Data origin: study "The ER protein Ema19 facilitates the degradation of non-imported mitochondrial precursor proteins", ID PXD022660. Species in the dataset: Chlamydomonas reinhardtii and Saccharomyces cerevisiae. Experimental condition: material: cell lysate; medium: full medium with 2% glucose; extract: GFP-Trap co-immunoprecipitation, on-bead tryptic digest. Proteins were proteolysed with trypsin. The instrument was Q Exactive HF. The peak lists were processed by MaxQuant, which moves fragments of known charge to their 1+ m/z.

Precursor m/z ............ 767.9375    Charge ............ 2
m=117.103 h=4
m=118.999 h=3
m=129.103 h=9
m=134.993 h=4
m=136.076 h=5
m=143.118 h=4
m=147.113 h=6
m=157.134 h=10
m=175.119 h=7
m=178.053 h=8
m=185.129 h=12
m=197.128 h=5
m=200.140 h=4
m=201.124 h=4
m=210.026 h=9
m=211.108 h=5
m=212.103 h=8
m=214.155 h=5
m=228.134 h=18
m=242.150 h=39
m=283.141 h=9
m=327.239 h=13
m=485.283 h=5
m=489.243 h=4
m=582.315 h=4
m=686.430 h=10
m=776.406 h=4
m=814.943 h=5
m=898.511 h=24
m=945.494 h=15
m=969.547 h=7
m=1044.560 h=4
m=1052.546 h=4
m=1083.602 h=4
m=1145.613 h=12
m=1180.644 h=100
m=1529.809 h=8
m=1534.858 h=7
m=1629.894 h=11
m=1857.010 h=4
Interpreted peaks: y1+ +K (147.113), y6+ (686.430), y8+ +PD (898.511), y9+ +A (969.547), y11+ +PN (1180.644), b2+ +AI (185.129), b3+ +G (242.150), y1-H2O+ (129.103), y11-NH3++ (582.315), a2+ (157.134), a3+ (214.155), int PN (212.103), int PNA (283.141)
Sequence: AIGLPNAPDLQAARK
P(correct): 99%
PTMs: none
Formula: C67H115N21O20
Intensity explained: 57%
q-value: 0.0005
Precursor neutral mass: 1533.860 Da
Residues whose order the peaks leave open: A1-I2, P5-N6, P8-D9, L10-R14